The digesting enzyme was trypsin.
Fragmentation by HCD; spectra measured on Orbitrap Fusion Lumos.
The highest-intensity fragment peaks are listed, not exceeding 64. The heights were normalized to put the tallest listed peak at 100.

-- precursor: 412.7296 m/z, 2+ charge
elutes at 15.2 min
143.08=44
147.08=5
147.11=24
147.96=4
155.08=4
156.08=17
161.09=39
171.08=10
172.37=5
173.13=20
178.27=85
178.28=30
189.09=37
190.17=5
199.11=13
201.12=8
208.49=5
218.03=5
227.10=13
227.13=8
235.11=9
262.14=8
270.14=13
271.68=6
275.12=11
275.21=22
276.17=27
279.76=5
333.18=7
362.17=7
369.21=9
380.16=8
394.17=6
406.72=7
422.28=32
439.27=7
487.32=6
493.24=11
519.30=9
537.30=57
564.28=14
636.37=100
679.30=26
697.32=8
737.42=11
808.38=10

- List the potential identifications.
  1. STVDFKK, 0.99

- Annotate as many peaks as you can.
  - 147.11: y1
- 161.09: a2
- 171.08: b2-H2O
- 173.13: internal TV-CO
- 189.09: b2
- 201.12: internal TV
- 270.14: b3-H2O
- 275.21: y2
- 276.17: internal FK
- 362.17: internal VDF
- 369.21: y6^2
- 422.28: y3
- 519.30: y4-H2O
- 537.30: y4
- 636.37: y5
- 737.42: y6

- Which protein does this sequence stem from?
  Terminal uridylyltransferase 4 (TUT4, Q5TAX3, Homo sapiens), residues 718 to 724 (not unique: other genes encoding it, 1).

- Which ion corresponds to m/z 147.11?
  The peak at m/z 147.11 belongs to y1, i.e. the last residue (K), charge 1+.

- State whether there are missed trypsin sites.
  Count: 1. Location: after K6.